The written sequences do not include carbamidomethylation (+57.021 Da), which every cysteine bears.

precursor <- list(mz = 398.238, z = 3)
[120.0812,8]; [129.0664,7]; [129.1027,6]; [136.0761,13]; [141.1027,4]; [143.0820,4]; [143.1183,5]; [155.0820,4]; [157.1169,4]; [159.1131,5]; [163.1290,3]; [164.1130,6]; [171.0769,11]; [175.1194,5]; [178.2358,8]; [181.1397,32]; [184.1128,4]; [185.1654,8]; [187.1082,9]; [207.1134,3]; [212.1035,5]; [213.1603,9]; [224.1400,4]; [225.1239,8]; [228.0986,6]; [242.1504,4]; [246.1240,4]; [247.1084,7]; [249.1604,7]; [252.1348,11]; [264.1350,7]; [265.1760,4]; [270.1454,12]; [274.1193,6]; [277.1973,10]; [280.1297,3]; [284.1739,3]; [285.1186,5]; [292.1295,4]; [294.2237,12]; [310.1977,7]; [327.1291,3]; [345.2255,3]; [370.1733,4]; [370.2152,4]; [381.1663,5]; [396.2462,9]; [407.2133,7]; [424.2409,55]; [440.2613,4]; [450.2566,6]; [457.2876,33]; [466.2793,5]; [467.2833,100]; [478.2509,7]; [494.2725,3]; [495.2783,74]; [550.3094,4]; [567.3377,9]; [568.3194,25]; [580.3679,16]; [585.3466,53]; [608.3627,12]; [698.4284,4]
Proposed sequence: R[Label:13C(6)]FNALQYLR[Label:13C(6)]
Confidence: 0.99
Other possibilities: none
Bonds covered: 7 of 8; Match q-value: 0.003; Protein match: Lumican (LUM, P51884); Residues: 227-235; Taxon: Homo sapiens; Neutral mass: 1191.692 Da
Ions assigned: 120.0812 is imm F | 136.0761 is imm Y | 163.1290 is y1-H2O | 164.1130 is y1-NH3 | 181.1397 is y1 | 242.1504 is int(LQ) | 264.1350 is int(QY-CO) | 277.1973 is y2-NH3 | 292.1295 is int(QY) | 294.2237 is y2 | 310.1977 is b2 | 396.2462 is a3 | 407.2133 is b3-NH3 | 424.2409 is b3 | 440.2613 is y3-NH3 | 457.2876 is y3 | 467.2833 is a4 | 478.2509 is b4-NH3 | 495.2783 is b4 | 567.3377 is y4-H2O | 568.3194 is y4-NH3 | 580.3679 is a5 | 585.3466 is y4 | 608.3627 is b5 | 698.4284 is y5

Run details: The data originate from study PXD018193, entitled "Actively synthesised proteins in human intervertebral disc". Sample organism: Homo sapiens. Sample conditions: material: annulus fibrosus; clinical group: adolescent idiopathic scoliosis (young, non-degenerated); treatment: ex vivo explant culture with heavy arginine and lysine in hypoxia (1% oxygen); time: 7 days; medium: arginine- and lysine-free alpha-MEM with 10% dialysed FBS, Arg6 and Lys4. Digestion was done with trypsin. Note that the data were acquired on Orbitrap Fusion Lumos with HCD fragmentation.